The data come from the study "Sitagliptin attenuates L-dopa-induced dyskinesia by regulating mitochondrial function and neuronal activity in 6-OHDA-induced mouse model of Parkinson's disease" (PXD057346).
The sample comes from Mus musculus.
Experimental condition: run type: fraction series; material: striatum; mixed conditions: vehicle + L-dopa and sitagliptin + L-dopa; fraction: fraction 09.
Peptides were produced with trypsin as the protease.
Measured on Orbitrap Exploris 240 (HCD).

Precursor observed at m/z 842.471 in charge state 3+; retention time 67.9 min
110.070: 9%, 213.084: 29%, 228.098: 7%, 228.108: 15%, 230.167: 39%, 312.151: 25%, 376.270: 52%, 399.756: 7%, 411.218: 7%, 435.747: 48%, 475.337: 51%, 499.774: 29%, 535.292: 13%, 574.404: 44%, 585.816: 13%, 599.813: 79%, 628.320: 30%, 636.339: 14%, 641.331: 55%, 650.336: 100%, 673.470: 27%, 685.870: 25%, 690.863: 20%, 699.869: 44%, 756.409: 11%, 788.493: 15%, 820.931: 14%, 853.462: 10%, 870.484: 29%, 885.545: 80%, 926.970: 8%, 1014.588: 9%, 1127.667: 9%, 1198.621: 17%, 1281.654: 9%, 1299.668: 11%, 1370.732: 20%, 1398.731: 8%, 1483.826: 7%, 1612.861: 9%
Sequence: (tmt)-QRQLDQAETVLEPDVVVK(tmt) (prob. 0.99)
PTMs: a TMT 6/10/11-plex tag on the N-terminus and a TMT 6/10/11-plex tag on K18
Calculated mass: 2524.4266 Da
Explained intensity: 87%
Backbone bonds with an ion: 13 of 17
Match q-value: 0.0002
Protein: Selenoprotein S (Selenos, Q9BCZ4)
Residues: 60-77
Protein's organism: Mus musculus
Peak annotations: 213.084: internal-PD, 230.167: whole tag, 312.151: internal-PDV, 376.270: y1, 411.218: internal-PDVV, 435.747: b5²⁺, 475.337: y2, 499.774: b6²⁺, 535.292: b7²⁺, 574.404: y3, 599.813: b8²⁺, 641.331: b9-H2O²⁺, 650.336: b9²⁺, 673.470: y4, 690.863: b10-H2O²⁺, 699.869: b10²⁺, 756.409: b11²⁺, 788.493: y5, 820.931: b12²⁺, 853.462: b5-NH3, 870.484: b5, 885.545: y6, 926.970: b14²⁺, 1014.588: y7, 1127.667: y8, 1198.621: b8, 1281.654: b9-H2O, 1299.668: b9, 1370.732: a10, 1398.731: b10